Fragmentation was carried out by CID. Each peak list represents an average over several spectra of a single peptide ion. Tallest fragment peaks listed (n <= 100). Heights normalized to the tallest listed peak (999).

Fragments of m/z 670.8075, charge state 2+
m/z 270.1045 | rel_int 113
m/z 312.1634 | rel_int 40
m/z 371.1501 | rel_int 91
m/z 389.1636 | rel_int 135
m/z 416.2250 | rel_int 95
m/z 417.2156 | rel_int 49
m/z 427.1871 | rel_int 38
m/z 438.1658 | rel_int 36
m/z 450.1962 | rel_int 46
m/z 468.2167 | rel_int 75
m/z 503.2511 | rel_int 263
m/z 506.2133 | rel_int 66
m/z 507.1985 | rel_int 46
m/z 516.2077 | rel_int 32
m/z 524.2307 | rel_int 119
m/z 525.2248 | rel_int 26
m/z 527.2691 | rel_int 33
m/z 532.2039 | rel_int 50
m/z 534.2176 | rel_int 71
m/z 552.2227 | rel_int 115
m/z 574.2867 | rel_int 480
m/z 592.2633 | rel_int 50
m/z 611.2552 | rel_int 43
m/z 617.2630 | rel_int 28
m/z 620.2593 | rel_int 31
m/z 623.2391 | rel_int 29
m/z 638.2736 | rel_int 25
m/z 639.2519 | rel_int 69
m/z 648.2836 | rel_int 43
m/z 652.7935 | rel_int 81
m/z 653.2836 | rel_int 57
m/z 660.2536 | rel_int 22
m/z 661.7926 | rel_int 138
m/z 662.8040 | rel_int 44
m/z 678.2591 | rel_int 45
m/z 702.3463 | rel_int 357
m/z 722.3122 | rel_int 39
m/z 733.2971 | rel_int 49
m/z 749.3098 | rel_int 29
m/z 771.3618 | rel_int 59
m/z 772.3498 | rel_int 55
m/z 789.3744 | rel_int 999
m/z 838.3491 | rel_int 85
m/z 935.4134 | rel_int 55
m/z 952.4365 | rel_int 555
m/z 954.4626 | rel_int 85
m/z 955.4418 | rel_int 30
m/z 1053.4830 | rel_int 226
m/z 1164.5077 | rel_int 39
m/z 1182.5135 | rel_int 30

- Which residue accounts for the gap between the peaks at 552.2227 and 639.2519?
  Gap of 87.0292 observed, consistent with residue mass 87.0320 for serine (S).

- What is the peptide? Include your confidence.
  ASETYSQASSGPR
Confidence: almost certain, 99%

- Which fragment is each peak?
  m/z 416.2250: y(4)
m/z 503.2511: y(5)
m/z 574.2867: y(6)
m/z 702.3463: y(7)
m/z 789.3744: y(8)
m/z 952.4365: y(9)
m/z 1053.4830: y(10)
m/z 1182.5135: y(11)
m/z 389.1636: b(4)
m/z 552.2227: b(5)
m/z 639.2519: b(6)
m/z 838.3491: b(8)
m/z 312.1634: y(3)-NH3
m/z 771.3618: y(8)-H2O
m/z 772.3498: y(8)-NH3
m/z 935.4134: y(9)-NH3
m/z 1164.5077: y(11)-H2O
m/z 270.1045: b(3)-H2O
m/z 371.1501: b(4)-H2O
m/z 534.2176: b(5)-H2O
m/z 749.3098: b(7)-H2O
m/z 524.2307: a(5)
m/z 611.2552: a(6)
m/z 661.7926: prec-H2O++
m/z 450.1962: int YSQA
m/z 525.2248: a(5) 13C

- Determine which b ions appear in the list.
  b4, b5, b6 and b8.

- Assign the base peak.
  The peak at m/z 789.3744 is y(8): the last 8 residues (SQASSGPR), charge 1+.